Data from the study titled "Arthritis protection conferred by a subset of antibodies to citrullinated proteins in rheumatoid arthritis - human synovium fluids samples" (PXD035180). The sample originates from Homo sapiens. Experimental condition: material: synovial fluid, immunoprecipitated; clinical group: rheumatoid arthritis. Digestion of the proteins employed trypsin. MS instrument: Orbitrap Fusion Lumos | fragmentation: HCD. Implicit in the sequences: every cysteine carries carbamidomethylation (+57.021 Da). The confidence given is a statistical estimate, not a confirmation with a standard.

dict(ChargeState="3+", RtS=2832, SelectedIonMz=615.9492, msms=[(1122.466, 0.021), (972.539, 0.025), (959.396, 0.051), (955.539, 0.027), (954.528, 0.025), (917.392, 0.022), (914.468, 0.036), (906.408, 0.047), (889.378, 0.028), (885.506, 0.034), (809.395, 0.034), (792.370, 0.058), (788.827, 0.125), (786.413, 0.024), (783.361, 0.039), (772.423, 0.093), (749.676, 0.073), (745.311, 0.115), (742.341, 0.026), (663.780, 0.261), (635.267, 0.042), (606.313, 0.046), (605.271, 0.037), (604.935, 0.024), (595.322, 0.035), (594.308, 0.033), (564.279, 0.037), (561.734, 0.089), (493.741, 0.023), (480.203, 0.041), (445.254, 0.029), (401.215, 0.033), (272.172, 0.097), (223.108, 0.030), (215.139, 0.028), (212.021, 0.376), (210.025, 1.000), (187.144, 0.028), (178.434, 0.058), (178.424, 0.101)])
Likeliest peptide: FD(-h2o)HVITNMNNNYEPR (30%); or FDHVIT(-h2o)NMNNNYEPR (10%); or anything else (60%)
The peaks do not settle the modification site.
Precursor neutral mass: 1844.826 Da
Peak identities (best match):
272.172,y2
401.215,y3
564.279,y4
792.370,y6
906.408,y7
594.308,b5
809.395,b7
889.378,y7-NH3